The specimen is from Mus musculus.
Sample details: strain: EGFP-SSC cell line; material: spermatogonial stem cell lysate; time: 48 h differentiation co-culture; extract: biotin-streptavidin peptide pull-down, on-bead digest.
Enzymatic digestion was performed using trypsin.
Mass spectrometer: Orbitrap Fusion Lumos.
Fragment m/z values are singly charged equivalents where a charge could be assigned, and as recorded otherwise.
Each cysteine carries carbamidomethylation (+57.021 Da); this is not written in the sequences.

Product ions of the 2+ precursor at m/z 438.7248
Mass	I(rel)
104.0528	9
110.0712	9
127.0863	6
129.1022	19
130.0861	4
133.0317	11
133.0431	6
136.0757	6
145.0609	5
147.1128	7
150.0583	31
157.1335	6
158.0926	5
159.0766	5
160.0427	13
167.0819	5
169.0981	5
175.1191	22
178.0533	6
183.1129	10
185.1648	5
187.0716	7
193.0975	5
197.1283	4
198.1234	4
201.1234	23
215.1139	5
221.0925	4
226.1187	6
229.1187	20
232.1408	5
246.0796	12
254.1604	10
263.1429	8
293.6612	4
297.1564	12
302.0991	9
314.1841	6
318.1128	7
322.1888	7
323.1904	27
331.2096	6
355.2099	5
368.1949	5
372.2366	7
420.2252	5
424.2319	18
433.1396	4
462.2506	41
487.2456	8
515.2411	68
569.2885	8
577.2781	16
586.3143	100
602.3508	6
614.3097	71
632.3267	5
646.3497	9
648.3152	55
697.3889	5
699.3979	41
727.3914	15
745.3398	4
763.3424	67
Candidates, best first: {"RPTCVIM": "95%"}
Modified residues: only the fixed ones
Formula: C36H65N11O10S2
Precursor error: -0.8 ppm
Explained intensity: 39%
Bonds covered: 5 of 6
From protein: H/ACA ribonucleoprotein complex subunit 2 (Nhp2, Q9CRB2)
Position in protein: 122-128
Taxon: Mus musculus
Measured neutral mass: 875.435 Da
Residues the ladder does not order: R1-P2
Peak labels: M immonium (104.0528), C(cam) immonium (133.0431), y1 (150.0583), b2 (254.1604), y2 (263.1429), b3 (355.2099), a4 (487.2456), b4 (515.2411), a5 (586.3143), b5 (614.3097), a6 (699.3979), b6 (727.3914)